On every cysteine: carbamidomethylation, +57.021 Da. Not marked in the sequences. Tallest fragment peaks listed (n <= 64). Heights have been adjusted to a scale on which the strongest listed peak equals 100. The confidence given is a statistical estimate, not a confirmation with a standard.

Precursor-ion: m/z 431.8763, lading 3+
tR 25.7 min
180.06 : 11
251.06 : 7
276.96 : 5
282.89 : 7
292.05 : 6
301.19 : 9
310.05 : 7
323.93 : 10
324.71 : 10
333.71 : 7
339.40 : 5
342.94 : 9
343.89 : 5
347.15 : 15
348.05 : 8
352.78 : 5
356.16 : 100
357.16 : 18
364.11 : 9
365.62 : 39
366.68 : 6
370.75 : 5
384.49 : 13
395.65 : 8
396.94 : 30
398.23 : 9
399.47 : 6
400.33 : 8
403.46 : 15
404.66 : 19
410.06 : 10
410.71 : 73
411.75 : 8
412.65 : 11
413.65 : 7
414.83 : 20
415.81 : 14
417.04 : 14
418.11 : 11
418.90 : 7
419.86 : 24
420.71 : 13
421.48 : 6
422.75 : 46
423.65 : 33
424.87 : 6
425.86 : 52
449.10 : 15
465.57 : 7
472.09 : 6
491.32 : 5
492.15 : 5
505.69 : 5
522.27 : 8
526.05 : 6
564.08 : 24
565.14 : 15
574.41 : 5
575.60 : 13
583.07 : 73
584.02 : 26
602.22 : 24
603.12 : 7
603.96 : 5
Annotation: 310.05 (y2 +YK) | 396.94 (y3 +S) | 526.05 (y4 +E) | 583.07 (y5 +G) | 365.62 (y6++ +M[+15.9949]) | 465.57 (y8++ +AE) | 251.06 (b2 +IH) | 364.11 (b3 +I) | 564.08 (b5 +AE) | 356.16 (b6++ +M[+15.9949]) | 384.49 (b7++ +G) | 449.10 (b8++ +E) | 417.04 (b4-H2O) | 425.86 (precursor-H2O+++) | 584.02 (y5 isotope)
Proposed sequence: IHIAEM[+15.9949]GESYK
Chance of being right: 99%
Mods: oxidation on M6; Molecular formula: C56H88N14O19S; Calculated monoisotopic mass: 1292.6071 Da; Explained intensity: 42%; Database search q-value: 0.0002; Neutral mass: 1292.607 Da

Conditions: Enzymatic digestion was performed using trypsin. Fragmentation mode: CID. Expect fragment mass errors of up to 0.5 m/z.